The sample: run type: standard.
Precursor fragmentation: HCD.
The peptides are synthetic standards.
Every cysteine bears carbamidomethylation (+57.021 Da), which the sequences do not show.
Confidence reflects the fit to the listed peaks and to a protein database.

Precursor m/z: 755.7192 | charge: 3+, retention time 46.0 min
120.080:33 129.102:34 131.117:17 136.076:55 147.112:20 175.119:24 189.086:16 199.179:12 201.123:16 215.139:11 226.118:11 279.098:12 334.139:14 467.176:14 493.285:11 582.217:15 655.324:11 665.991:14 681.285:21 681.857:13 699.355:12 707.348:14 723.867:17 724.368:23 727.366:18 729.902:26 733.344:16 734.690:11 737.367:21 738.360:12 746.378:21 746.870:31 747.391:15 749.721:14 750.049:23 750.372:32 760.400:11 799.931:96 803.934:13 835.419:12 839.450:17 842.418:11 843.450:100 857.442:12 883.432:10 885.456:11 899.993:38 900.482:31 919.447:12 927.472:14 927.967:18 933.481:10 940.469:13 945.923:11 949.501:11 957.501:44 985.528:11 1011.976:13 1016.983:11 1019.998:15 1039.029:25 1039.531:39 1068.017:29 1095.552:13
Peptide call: STYDLSPIERLQLEDVCVK
Posterior probability: 90%
Mods: only the fixed ones | Mass error: -0.0 ppm | Matched intensity: 40% | Bonds covered: 6 of 18 | Neutral mass: 2264.136 Da
Matched peaks:
129.102,y1-H2O
136.076,immonium Y
147.112,y1
189.086,b2
334.139,b3-H2O
467.176,b4
749.721,precursor-H2O³⁺
750.049,precursor-NH3³⁺
799.931,y13²⁺
843.450,y14²⁺
899.993,y15²⁺
957.501,y16²⁺
1039.029,y17²⁺
1039.531,y17²⁺+i